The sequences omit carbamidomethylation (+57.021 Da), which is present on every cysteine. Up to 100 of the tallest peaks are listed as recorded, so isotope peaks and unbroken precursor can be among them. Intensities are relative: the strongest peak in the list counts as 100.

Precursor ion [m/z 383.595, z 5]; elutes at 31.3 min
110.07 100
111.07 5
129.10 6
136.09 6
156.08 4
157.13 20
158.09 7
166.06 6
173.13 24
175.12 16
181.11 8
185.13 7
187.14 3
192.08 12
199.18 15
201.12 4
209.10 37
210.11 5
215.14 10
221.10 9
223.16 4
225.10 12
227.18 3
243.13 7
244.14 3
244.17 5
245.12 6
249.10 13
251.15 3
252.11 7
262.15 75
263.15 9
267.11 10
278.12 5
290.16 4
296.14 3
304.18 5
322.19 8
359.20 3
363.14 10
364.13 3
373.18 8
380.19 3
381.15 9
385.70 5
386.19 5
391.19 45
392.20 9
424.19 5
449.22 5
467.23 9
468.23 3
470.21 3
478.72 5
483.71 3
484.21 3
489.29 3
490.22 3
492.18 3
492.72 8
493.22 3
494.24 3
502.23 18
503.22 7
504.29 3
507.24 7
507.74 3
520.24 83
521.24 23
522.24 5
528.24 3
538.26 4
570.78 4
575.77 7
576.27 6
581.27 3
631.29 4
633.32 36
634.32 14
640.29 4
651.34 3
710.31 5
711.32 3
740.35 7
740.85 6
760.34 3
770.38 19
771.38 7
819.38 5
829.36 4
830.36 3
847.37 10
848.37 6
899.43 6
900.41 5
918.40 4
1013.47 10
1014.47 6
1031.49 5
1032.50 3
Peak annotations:
y1: 175.12
y2: 262.15
y3: 391.19
y4: 520.24
y5: 633.32
y6: 770.38
y6^2: 385.70
y7: 899.43
y8: 1013.47
y8^2: 507.24
y9^2: 575.77
y10^2: 640.29
y12^2: 740.35
b2: 227.18
y1-17: 158.09
y2-18: 244.14
y2-17: 245.12
y3-18: 373.18
y4-18: 502.23
y4-17^2: 252.11
y10-18^2: 631.29
b5-18: 504.29
a2: 199.18
prec-17^5: 380.19
int LA-28: 157.13
int SI-28: 173.13
int AH-28: 181.11
int LA: 185.13
int SI: 201.12
int AH: 209.10
int IE-28: 215.14
int HI-28: 223.16
int HS: 225.10
int IE: 243.13
int EH-18: 249.10
int HI: 251.15
int EH: 267.11
int AHS-18: 278.12
int AHS: 296.14
int LAH: 322.19
int EHN-18: 363.14
int EHN: 381.15
int HSIE: 467.23
int IEHN: 494.24
imm. H: 110.07
imm. H iso1: 111.07
int AH iso1: 210.11
y2 iso1: 263.15
y6^2 iso1: 386.19
y3 iso1: 392.20
int HSIE iso1: 468.23
y8^2 iso1: 507.74
y4 iso1: 521.24
y4 iso2: 522.24
y9^2 iso1: 576.27
y5 iso1: 634.32
y12^2 iso1: 740.85
y6 iso1: 771.38
y8 iso1: 1014.47
Proposed peptide: ILAHSIEHNQ(deam)HIEESR
Match confidence: fairly confident, 85%
Close rivals: ILAHSIEHN(deam)QHIEESR (doubtful, 15%)
Same sequence; the site is what is uncertain.
Modified residues: deamidation on Q10 | Theoretical neutral mass: 1912.9391 Da | Cleavages seen: 12 of 15 | Species: Homo sapiens | Residues whose order the peaks leave open: A3-H4, S5-I6

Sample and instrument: Taxonomy: Homo sapiens. For digestion, trypsin was used. Method used for fragmentation: HCD.